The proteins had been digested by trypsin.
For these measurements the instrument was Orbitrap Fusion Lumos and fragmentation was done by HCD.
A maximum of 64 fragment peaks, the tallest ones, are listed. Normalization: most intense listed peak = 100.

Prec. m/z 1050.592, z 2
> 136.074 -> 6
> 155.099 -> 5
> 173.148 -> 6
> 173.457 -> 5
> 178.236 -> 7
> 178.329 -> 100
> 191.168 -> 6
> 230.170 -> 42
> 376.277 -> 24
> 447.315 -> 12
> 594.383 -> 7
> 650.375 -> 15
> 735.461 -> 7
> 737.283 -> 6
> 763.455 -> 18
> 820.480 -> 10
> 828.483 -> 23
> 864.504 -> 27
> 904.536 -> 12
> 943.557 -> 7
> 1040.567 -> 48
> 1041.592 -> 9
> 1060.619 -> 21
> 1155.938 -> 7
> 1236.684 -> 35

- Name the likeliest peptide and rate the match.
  {"YEK[TMT6plex]LTPVPDSFFAK[TMT6plex]": "very high"}

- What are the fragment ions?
  y(7) (1040.57), intact tag (230.17), y(9) (1236.68), b(5) (864.50), y(1) (376.28), y(5) (828.48), b(7) (1060.62), b(4) (763.46), b(3) (650.38), y(2) (447.32), y(12) 2+ (904.54), precursor-H2O 2+ (1041.59), a(4) (735.46), b(6)-H2O (943.56), y(3) (594.38), Imm-Y (136.07)

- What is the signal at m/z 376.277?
  The peak at m/z 376.277 is y(1): the last residue (K), charge 1+.